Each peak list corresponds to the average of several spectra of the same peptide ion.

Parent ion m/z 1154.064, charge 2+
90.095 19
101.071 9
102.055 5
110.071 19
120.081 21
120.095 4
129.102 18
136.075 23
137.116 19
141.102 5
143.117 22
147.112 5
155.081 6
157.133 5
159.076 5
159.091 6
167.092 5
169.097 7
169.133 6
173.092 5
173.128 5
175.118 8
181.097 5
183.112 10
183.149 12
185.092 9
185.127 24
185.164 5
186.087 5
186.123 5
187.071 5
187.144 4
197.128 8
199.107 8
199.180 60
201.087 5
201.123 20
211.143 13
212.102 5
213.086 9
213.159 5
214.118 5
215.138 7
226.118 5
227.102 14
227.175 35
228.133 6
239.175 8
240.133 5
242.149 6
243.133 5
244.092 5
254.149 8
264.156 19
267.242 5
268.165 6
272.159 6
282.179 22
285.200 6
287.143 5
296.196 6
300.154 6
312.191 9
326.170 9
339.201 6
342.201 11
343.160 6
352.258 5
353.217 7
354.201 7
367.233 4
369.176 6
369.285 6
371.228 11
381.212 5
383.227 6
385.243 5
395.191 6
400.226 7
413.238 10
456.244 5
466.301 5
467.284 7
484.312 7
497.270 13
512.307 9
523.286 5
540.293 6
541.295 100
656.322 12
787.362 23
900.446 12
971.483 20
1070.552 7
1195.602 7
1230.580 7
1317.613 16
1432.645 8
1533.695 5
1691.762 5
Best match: IIGIDLGTTN(deam)SC(cam)VAIMDGTTPR(cit)
Conf.: 60%
Fragment assignments: y1-NH3 at 159.076, a2 at 199.180, b2 at 227.175, a5 at 484.312, b5 at 512.307

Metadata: Sample organism: Escherichia coli. Method used for fragmentation: HCD.